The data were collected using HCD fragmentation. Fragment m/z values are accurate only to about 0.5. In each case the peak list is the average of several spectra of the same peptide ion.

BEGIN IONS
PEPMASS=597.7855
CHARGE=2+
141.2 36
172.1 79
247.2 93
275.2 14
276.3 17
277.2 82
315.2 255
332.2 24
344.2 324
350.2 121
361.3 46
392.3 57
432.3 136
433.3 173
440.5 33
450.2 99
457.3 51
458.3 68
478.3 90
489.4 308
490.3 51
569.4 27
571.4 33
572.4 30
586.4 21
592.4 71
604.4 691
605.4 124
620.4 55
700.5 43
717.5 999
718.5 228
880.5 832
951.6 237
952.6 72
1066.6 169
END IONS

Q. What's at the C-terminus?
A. K = lysine.

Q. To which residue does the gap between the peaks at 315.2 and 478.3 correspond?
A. Between the peaks lies a gap of 163.1, matching tyrosine (Y), for which the residue mass is 163.1.

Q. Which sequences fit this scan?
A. GADAYIDDINK
Match confidence: 0.99

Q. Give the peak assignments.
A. 315.2 b4+; 350.2 y6-H2O++; 450.2 a5+; 478.3 b5+; 489.4 y4+; 490.3 y4+ isotope; 569.4 y10++; 586.4 y5-H2O+; 604.4 y5+; 605.4 y5+ isotope; 700.5 y6-NH3+; 717.5 y6+; 718.5 y6+ isotope; 880.5 y7+; 951.6 y8+; 952.6 y8+ isotope; 1066.6 y9+

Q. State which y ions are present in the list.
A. y4, y5, y6, y7, y8, y9 and y10.

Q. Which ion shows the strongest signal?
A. It is y6+ at m/z 717.5: the last 6 residues (IDDINK), charge 1+.

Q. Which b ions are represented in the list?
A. b4 and b5.